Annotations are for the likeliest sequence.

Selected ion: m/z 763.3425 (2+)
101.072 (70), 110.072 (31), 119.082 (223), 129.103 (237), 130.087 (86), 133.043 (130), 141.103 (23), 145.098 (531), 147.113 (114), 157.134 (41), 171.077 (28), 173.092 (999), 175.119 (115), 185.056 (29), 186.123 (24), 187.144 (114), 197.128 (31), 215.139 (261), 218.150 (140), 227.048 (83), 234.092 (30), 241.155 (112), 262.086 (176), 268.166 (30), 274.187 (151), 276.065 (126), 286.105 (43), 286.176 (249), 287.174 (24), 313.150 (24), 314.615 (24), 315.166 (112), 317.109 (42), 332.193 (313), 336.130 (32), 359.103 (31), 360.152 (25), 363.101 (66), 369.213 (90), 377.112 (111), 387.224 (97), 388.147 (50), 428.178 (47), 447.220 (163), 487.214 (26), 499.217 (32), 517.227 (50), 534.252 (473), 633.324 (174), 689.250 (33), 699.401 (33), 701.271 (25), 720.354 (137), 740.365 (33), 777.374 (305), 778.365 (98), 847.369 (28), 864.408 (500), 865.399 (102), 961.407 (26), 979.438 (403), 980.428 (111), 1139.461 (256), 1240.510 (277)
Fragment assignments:
  147.113 y1
  218.150 y2
  332.193 y3
  447.220 y4
  534.252 y5
  633.324 y6
  720.354 y7
  777.374 y8
  864.408 y9
  979.438 y10
  1139.461 y11
  1240.510 y12
  173.092 b2
  286.176 b3
  387.224 b4
  129.103 y1-H2O
  130.087 y1-NH3
  315.166 y3-NH3
  517.227 y5-NH3
  268.166 b3-H2O
  369.213 b4-H2O
  145.098 a2
  187.144 IT-CO internal
  197.128 IT-H2O internal
  215.139 IT internal
  234.092 TC(cam)-CO internal
  262.086 TC(cam) internal
  276.065 C(cam)D internal
  317.109 SDN internal
  359.103 TC(cam)D-H2O internal
  377.112 TC(cam)D internal
  388.147 SDNA internal
  133.043 Imm-C(cam)
Candidates, best first: {"TAITC(cam)DSGSVSDNAK": "very strong, 99%"}
PTMs: carbamidomethylation on C5
Calculated monoisotopic mass: 1524.6726 Da
Precursor error: -1.4 ppm
Intensity explained: 79%
Bonds covered: 13 of 14
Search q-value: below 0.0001
Observed mass: 1524.670 Da
Order not fixed by the main ion series: T1-A2

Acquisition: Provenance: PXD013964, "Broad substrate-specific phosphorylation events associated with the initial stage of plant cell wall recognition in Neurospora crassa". The sample derives from Neurospora crassa. Recorded for this sample: strain: FGSC 2489; genotype: wild type; medium: Vogel's salts, pre-grown on 2% sucrose; treatment: D-galacturonic acid + L-rhamnose; dose: 1 mM each; time: 2 minute. Proteins were subjected to digestion with trypsin. Data acquired on Q Exactive.